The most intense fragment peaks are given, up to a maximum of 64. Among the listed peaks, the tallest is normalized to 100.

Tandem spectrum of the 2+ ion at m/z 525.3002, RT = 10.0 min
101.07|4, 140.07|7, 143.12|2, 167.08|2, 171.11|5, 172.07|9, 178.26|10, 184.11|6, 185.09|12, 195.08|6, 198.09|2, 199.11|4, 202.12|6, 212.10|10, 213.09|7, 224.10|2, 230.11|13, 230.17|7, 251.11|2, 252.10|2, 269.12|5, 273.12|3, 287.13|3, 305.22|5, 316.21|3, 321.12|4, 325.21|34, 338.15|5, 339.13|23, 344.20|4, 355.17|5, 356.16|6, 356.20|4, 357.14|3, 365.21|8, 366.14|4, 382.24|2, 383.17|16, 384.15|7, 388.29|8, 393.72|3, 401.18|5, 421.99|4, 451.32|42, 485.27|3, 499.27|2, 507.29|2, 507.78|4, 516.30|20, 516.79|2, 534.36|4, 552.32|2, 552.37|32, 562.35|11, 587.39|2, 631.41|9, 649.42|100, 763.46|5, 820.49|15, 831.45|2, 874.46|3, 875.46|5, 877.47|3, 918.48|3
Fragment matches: 451.32 [y1], 552.37 [y2], 649.42 [y3], 763.46 [y4], 382.24 [y4++], 820.49 [y5], 230.11 [b2], 287.13 [b3], 401.18 [b4], 534.36 [y2-H2O], 631.41 [y3-H2O], 212.10 [b2-H2O], 213.09 [b2-NH3], 269.12 [b3-H2O], 383.17 [b4-H2O], 384.15 [b4-NH3], 101.07 [a1], 202.12 [a2], 516.30 [parent-H2O++], 516.79 [parent-NH3++], 171.11 [PT-CO internal], 172.07 [GN internal], 199.11 [PT internal], 273.12 [TGN internal], 305.22 [tag ion]
Peptide matches: {"QTGNPTK[TMTpro]": 0.98}
Modifications: a TMTpro tag on K7 | Monoisotopic mass: 1048.5838 Da | Error: +2.0 ppm | Explained intensity: 60% | Bonds covered: 5 of 6 | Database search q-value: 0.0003 | Protein match: Prenylcysteine oxidase 1 (Pcyox1, Q9CQF9) | Protein's organism: Mus musculus | Neutral mass: 1048.586 Da

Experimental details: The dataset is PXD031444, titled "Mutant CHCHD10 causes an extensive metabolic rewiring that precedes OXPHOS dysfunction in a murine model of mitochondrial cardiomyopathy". Sample: Mus musculus. Sample conditions: material: heart. The digestion used trypsin. Acquired on Orbitrap Fusion Lumos with HCD.